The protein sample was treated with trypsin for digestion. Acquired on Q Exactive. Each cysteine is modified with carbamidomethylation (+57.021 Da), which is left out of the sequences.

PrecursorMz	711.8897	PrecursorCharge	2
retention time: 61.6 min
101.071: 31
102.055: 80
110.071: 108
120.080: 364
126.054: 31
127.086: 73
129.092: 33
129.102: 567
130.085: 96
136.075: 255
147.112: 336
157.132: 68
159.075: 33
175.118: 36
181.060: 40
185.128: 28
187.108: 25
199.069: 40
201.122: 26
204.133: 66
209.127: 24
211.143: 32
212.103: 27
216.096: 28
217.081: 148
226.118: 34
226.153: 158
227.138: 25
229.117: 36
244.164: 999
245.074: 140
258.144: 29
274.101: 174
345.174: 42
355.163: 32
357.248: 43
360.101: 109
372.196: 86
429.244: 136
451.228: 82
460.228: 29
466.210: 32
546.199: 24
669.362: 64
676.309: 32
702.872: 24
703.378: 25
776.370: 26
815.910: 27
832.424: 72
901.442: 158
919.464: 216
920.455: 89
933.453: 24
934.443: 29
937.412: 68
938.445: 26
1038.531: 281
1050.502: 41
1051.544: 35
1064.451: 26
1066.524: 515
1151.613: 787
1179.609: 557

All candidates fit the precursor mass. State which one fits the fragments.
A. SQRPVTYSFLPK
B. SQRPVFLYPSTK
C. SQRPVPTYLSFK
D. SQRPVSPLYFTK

A

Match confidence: 99%
Assignments:
y2 244.164
a10 1151.613
y1-H2O 129.102
b10 1179.609
b9 1066.524
immonium F 120.080
y1 147.112
a9 1038.531
immonium Y 136.075
b8 919.464
b8-H2O 901.442
y2-H2O 226.153
y1-NH3 130.085
b3 372.196
b8-H2O++ 451.228
b7 832.424
b6 669.362
y3 357.248
b2-NH3 199.069
internal LP 211.143
immonium Q 101.071
b8++ 460.228
b2 216.096
internal VT 201.122
p-NH3++ 703.378
y2-NH3 227.138
p-H2O++ 702.872